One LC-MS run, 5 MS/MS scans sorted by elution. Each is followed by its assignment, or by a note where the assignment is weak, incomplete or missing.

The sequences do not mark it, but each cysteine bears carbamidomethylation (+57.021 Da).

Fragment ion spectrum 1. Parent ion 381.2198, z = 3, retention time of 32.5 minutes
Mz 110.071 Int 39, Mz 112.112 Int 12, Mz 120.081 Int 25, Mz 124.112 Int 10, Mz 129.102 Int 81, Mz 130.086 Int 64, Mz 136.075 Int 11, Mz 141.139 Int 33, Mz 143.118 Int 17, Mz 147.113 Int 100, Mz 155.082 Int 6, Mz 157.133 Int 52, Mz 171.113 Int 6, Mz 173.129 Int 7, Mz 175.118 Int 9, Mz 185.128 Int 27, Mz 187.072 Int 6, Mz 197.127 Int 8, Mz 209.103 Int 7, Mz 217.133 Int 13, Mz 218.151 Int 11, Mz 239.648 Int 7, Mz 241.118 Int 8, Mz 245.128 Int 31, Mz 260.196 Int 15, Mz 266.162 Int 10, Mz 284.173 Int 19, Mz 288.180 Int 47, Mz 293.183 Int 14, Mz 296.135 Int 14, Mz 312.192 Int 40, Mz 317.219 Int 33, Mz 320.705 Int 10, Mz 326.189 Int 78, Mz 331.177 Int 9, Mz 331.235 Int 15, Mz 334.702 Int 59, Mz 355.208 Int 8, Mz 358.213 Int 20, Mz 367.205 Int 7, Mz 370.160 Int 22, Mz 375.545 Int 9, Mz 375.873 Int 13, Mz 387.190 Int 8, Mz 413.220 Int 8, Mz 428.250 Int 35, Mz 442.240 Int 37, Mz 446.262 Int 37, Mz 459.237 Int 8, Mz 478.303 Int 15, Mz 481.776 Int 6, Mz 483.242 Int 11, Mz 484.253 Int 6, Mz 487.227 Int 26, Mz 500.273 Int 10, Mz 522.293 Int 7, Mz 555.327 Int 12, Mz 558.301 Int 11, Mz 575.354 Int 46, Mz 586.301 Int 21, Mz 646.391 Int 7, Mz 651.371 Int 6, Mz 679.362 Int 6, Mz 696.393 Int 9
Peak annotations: y(1) = 147.113; y(2) = 260.196; y(3) = 317.219; y(4) = 446.262; b(3) = 387.190; b(4) = 500.273; b(6) = 696.393; b(7)^2+ = 413.220; y(1)-H2O = 129.102; y(1)-NH3 = 130.086; y(4)-H2O = 428.250; b(2)-NH3 = 241.118; b(3)-NH3 = 370.160; b(4)-NH3 = 483.242; b(6)-NH3 = 679.362; precursor-NH3^3+ = 375.545
Putative IDs:
#1 KEELT(-h2o)LEGIK 85%

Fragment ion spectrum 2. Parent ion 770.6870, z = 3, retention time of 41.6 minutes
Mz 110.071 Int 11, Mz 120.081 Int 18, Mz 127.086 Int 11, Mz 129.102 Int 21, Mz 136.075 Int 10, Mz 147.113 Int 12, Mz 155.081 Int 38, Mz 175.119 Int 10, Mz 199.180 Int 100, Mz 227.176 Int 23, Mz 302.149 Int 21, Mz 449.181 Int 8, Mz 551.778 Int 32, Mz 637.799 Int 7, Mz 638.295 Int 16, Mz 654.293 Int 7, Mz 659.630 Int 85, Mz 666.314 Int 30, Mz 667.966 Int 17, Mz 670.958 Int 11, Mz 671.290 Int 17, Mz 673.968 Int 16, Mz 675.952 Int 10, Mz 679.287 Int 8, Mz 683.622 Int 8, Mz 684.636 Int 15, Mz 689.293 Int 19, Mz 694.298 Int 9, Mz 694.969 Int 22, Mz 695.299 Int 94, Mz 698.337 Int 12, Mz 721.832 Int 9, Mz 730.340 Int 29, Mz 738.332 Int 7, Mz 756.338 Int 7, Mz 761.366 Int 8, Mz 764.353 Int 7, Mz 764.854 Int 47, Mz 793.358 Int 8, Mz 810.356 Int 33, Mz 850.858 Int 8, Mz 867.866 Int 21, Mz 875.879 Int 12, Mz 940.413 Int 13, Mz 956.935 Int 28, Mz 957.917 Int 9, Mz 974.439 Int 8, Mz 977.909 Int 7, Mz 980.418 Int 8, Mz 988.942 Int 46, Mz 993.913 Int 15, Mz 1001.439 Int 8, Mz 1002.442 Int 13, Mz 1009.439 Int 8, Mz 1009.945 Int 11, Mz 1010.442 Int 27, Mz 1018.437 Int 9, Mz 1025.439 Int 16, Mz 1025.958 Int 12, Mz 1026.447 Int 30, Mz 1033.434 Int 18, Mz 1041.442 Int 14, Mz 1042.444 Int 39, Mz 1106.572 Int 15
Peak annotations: no assignments
Putative IDs: not identified

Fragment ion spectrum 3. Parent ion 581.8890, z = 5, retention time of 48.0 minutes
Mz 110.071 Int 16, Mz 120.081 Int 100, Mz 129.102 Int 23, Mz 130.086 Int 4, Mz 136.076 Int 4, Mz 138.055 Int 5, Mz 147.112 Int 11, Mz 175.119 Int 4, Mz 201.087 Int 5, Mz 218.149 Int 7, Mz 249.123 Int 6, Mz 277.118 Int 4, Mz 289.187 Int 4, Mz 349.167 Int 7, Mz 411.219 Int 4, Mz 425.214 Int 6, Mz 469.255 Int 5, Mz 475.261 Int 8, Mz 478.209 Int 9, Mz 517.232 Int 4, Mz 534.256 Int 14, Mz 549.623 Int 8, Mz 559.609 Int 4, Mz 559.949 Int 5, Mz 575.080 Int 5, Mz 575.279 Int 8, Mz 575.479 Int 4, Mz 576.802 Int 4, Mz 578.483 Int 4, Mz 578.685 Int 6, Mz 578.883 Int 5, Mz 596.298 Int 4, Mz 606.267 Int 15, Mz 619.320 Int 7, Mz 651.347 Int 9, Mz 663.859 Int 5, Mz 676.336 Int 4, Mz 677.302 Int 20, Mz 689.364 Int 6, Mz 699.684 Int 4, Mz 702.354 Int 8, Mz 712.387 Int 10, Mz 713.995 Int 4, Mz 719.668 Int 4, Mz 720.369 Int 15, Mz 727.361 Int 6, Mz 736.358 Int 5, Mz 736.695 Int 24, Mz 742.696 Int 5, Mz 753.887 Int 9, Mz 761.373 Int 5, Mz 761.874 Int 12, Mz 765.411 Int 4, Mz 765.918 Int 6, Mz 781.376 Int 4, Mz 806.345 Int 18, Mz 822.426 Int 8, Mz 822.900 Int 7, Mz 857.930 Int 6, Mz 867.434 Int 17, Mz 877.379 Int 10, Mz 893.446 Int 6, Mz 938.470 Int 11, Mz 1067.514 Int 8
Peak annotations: y(1) = 147.112; y(2) = 218.149; y(3) = 289.187; y(6) = 651.347; y(12)^2+ = 689.364; y(13)^2+ = 753.887; y(14)^2+ = 822.426; y(15)^2+ = 857.930; y(16)^2+ = 893.446; y(19)^3+ = 699.684; b(4) = 534.256; b(10)^2+ = 596.298; b(17)^3+ = 676.336; b(20)^3+ = 781.376; y(1)-H2O = 129.102; y(1)-NH3 = 130.086; b(4)-NH3 = 517.232; precursor-NH3^5+ = 578.483; immonium H = 110.071; immonium F = 120.081; precursor-NH3^5+ isotope = 578.685; precursor-NH3^5+ 2nd isotope = 578.883
Putative IDs:
#1 KFEEFQT(-h2o)DLAAHEERVNEVSQFAAK 60%
#2 KFEEFQTD(-h2o)LAAHEERVNEVSQFAAK 25%
These differ only in where the modification sits.

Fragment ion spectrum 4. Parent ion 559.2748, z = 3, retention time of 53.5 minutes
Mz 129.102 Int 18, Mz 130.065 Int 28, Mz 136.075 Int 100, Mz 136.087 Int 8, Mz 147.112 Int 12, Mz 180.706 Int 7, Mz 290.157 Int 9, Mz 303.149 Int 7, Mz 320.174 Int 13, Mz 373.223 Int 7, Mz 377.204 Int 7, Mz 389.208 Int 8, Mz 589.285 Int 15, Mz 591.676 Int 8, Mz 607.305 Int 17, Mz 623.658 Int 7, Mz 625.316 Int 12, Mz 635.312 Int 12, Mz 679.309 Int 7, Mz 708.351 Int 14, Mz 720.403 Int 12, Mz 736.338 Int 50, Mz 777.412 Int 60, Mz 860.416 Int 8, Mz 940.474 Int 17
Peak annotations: y(1) = 147.112; y(3) = 377.204; y(6) = 720.403; y(7) = 777.412; y(7)^2+ = 389.208; y(8) = 940.474; b(2) = 320.174; b(4) = 607.305; b(5) = 736.338; y(1)-H2O = 129.102; b(2)-NH3 = 303.149; b(4)-H2O = 589.285; immonium Y = 136.075
Putative IDs:
#1 YRWTEYGLT(-h2o)FTEK 65%
#2 YRWTEYGLTFT(-h2o)EK 5%
These differ only in where the modification sits.

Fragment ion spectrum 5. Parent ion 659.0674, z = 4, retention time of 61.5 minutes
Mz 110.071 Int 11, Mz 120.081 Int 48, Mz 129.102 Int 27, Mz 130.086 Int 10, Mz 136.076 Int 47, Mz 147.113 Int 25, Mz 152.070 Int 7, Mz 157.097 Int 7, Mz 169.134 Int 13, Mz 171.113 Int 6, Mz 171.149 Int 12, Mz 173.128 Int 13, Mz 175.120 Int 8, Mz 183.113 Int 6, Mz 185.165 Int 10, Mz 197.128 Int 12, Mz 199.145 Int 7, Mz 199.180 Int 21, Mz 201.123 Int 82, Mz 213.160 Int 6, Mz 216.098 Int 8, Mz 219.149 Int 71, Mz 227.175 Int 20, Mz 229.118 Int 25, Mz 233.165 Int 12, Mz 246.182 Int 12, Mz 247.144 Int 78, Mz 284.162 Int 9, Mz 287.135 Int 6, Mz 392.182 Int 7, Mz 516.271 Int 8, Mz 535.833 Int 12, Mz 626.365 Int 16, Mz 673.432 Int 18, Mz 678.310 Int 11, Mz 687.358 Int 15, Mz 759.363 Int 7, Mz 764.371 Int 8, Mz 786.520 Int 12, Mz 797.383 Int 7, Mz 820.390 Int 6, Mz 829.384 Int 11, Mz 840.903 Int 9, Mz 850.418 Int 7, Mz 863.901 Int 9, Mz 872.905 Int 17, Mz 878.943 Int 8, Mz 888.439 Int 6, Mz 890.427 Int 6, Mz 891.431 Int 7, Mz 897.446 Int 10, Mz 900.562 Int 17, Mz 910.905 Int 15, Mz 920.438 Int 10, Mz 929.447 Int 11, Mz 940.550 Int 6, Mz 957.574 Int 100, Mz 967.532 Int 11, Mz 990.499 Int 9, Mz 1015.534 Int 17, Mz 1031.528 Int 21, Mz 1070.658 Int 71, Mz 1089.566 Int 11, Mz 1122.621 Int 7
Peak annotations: y(1) = 147.113; y(6) = 764.371; y(9) = 1031.528; y(9)^2+ = 516.271; b(2) = 229.118; b(3) = 392.182; b(9) = 990.499; y(1)-H2O = 129.102; y(1)-NH3 = 130.086; y(9)-CH4SO = 967.532; a(2) = 201.123; internal GGT = 216.098; immonium Y = 136.076
Putative IDs:
#1 DLYANNVLSGGTTMYPGIADRM(ox)QK picked at isotope +2 30%
#2 DLYANNVLSGGTTMYP(ox)GIADRMQK picked at isotope +2 20%
#3 DLYANN(deam)VLSGGTTMYPGIADRM(ox)QK picked at isotope +1 10%
#4 DLYAN(deam)NVLSGGTTMYPGIADRM(ox)QK picked at isotope +1 10%

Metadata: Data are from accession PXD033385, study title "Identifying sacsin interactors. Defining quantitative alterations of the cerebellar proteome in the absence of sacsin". Species in the dataset: Homo sapiens and Mus musculus. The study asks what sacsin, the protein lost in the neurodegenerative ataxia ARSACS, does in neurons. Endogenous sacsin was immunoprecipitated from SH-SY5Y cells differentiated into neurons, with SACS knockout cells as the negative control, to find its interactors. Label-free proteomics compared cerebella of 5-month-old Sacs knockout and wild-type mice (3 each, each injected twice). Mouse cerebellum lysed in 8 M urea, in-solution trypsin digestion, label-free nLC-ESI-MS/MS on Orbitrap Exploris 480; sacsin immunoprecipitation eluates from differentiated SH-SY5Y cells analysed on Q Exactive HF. The sample: strain: C57BL/6; material: cerebellum; genotype: wild type; extract: whole tissue lysate (8 M urea); method: Orbitrap Exploris 480. Proteolysis was carried out with trypsin. Tandem mass spectra were obtained by HCD.